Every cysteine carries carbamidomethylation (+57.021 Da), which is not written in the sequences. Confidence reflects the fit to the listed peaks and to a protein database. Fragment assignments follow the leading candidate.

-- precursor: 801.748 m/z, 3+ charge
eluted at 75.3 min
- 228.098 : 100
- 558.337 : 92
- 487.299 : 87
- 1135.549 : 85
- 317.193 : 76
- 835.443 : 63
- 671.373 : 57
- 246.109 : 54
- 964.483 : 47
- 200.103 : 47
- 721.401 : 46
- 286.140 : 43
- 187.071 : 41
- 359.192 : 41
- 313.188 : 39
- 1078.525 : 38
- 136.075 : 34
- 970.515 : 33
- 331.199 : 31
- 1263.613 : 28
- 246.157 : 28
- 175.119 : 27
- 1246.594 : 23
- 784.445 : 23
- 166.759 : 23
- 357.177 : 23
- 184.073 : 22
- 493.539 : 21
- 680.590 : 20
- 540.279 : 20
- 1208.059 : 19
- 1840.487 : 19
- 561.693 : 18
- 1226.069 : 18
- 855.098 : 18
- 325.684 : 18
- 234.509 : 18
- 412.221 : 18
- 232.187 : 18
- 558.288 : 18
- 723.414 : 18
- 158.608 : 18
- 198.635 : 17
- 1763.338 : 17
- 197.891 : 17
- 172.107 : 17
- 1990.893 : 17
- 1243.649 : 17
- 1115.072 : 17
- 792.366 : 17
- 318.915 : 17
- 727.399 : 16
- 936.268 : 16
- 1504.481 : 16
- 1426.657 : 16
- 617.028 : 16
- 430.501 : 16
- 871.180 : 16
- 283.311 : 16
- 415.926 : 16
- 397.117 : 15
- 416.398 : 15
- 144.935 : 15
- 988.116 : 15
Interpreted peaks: 228.098 -> b_3-H2O; 558.337 -> y_6; 487.299 -> y_5; 1135.549 -> y_11; 317.193 -> y_3; 835.443 -> y_8; 671.373 -> b_7; 246.109 -> b_3; 964.483 -> y_9; 200.103 -> internal AQ; 721.401 -> y_7; 286.140 -> internal GEV; 187.071 -> internal GE; 359.192 -> b_4; 313.188 -> internal IAQ; 1078.525 -> y_10; 136.075 -> imm(Y); 970.515 -> b_10; 331.199 -> a_4; 1263.613 -> y_12; 246.157 -> y_2; 175.119 -> y_1; 357.177 -> internal GEVA; 540.279 -> b_6-H2O; 412.221 -> b_5-H2O; 558.288 -> b_6; 172.107 -> internal AQ-CO
Likeliest peptide: SSAIAQLLGEVAQGNENYAGIAAR
How sure: confident, 99%
Modifications: none
Molecular formula: C102H167N31O36
Calculated monoisotopic mass: 2402.2190 Da
Protein's organism: Homo sapiens
Measured neutral mass: 2402.222 Da
Residues the ladder does not order: S1-A3, A5-Q6, L8-E10, V11-A12, G20-I21

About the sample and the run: The sample originates from Homo sapiens. Fragmentation: HCD.